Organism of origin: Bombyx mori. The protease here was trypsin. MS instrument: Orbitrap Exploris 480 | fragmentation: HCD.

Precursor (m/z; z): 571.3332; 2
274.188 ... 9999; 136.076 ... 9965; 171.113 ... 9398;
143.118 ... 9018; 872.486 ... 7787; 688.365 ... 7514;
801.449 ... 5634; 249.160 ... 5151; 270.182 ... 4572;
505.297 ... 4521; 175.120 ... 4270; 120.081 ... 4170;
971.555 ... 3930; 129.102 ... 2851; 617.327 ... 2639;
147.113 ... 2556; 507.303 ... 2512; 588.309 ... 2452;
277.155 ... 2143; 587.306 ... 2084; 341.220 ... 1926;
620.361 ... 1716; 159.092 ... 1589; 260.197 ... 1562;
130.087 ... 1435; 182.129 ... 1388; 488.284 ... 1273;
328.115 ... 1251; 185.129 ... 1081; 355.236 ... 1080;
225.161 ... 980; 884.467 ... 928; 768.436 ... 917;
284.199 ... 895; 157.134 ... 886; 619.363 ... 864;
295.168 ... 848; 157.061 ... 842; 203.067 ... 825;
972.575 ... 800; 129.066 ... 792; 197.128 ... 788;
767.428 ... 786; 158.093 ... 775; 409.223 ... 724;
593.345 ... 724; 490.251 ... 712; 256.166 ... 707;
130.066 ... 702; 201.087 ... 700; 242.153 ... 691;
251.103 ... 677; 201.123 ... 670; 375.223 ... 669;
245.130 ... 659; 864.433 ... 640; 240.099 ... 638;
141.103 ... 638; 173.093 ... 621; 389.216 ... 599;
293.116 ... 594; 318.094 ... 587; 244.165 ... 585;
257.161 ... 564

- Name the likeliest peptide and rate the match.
  AVVALAEVDVR
Conf.: 99%
Other possibilities: none in contention

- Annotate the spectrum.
  175.120 (y1); 274.188 (y2); 389.216 (y3); 488.284 (y4); 617.327 (y5); 688.365 (y6); 801.449 (y7); 872.486 (y8); 971.555 (y9); 171.113 (b2); 270.182 (b3); 341.220 (b4); 158.093 (y1-17); 257.161 (y2-17); 143.118 (a2); 157.134 (int. AL-28); 173.093 (int. AE-28); 185.129 (int. AL); 201.087 (int. AE); 256.166 (int. ALA); 284.199 (int. VAL); 355.236 (int. VALA)

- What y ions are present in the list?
  y1, y2, y3, y4, y5, y6, y7, y8 and y9.

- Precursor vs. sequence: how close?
  With a calculated m/z of 571.3324, the error comes to +1.4 ppm.

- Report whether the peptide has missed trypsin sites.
  It has none.

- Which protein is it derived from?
  Nesprin-1 (A0A8R2LZE5), residues 16371 to 16381 (shared; other genes: 8).